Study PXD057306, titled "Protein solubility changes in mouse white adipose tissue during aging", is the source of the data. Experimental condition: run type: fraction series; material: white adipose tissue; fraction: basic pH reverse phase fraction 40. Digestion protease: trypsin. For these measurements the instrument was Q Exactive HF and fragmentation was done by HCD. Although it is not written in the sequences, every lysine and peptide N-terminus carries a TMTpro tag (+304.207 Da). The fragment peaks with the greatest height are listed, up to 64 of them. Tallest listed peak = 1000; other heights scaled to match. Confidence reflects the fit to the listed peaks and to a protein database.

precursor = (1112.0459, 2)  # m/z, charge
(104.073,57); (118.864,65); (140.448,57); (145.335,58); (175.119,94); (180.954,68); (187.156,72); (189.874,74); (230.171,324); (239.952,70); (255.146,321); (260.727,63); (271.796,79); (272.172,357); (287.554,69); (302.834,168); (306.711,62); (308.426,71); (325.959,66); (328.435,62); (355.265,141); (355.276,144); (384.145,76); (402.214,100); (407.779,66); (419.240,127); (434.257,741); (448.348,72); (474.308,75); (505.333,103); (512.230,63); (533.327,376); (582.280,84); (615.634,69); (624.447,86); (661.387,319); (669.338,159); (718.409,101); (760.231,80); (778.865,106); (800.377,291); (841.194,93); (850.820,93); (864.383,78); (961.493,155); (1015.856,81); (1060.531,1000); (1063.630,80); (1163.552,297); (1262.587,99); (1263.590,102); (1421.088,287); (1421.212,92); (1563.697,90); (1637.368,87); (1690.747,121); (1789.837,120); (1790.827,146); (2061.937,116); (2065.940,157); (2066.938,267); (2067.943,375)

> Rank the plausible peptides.
EVQGNESDLFMSYFPR (0.99)

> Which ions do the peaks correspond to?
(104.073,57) none; (118.864,65) none; (140.448,57) none; (145.335,58) none; (175.119,94) y1; (180.954,68) none; (187.156,72) none; (189.874,74) none; (230.171,324) none; (239.952,70) none; (255.146,321) y2-NH3; (260.727,63) none; (271.796,79) none; (272.172,357) y2; (287.554,69) none; (302.834,168) none; (306.711,62) none; (308.426,71) none; (325.959,66) none; (328.435,62) none; (355.265,141) none; (355.276,144) none; (384.145,76) none; (402.214,100) y3-NH3; (407.779,66) none; (419.240,127) y3; (434.257,741) b1; (448.348,72) none; (474.308,75) none; (505.333,103) a2; (512.230,63) none; (533.327,376) b2; (582.280,84) none; (615.634,69) none; (624.447,86) none; (661.387,319) b3; (669.338,159) y5; (718.409,101) b4; (760.231,80) none; (778.865,106) none; (800.377,291) y6; (841.194,93) none; (850.820,93) none; (864.383,78) none; (961.493,155) b6; (1015.856,81) none; (1060.531,1000) y8; (1063.630,80) none; (1163.552,297) b8; (1262.587,99) y10; (1263.590,102) y10 isotope; (1421.088,287) none; (1421.212,92) none; (1563.697,90) none; (1637.368,87) none; (1690.747,121) y14; (1789.837,120) y15; (1790.827,146) y15 isotope; (2061.937,116) none; (2065.940,157) none; (2066.938,267) none; (2067.943,375) none

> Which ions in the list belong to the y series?
y1, y2, y3, y5, y6, y8, y10, y14 and y15.

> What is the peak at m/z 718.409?
For m/z 718.409, the assignment is b4: the first 4 residues (EVQG), charge 1+.

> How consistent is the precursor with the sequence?
m/z calculated: 1112.0392. Resulting error: +6.0 ppm.

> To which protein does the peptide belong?
Macrophage-capping protein (Capg, P24452), residues 97 to 112.